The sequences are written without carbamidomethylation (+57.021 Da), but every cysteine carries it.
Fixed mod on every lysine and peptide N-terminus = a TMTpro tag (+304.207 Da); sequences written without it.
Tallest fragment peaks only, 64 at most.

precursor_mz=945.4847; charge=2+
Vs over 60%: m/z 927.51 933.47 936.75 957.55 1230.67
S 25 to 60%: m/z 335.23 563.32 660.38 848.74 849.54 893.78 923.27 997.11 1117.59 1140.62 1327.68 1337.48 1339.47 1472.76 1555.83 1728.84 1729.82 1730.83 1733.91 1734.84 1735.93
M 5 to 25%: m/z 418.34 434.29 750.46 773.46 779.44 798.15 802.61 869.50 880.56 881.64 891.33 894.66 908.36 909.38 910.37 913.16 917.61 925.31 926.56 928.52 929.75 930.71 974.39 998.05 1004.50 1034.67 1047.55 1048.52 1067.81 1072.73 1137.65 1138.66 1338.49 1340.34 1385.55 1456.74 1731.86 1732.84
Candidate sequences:
  EEPSADALLPIDCR 99%
PTMs: only the fixed ones
Chemical formula: C74[13C]7H133N19[15N]2O28S
Backbone bonds with an ion: 7 of 13
Explained peaks: 335.23 -> y2+ | 434.29 -> b1+ | 563.32 -> y4+ or b2+ | 660.38 -> y5+ or b3+ | 773.46 -> y6+ | 869.50 -> y7-NH3+ | 933.47 -> b6+ | 936.75 -> prec-H2O++ | 957.55 -> y8+ | 1004.50 -> b7+ | 1117.59 -> b8+ | 1230.67 -> y11+ | 1327.68 -> y12+ | 1456.74 -> y13+ | 1555.83 -> b12+

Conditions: Species sampled: Rattus norvegicus. Conditions of this sample: strain: Sprague Dawley; material: supraoptic nucleus (neuronal cell bodies); group: treatments mixed within TMT plex: control and 48 h water deprivation; fraction: 13. The digesting enzyme was trypsin. MS/MS on Orbitrap Fusion Lumos, fragmentation by CID. Fragment tolerance: 0.5 m/z.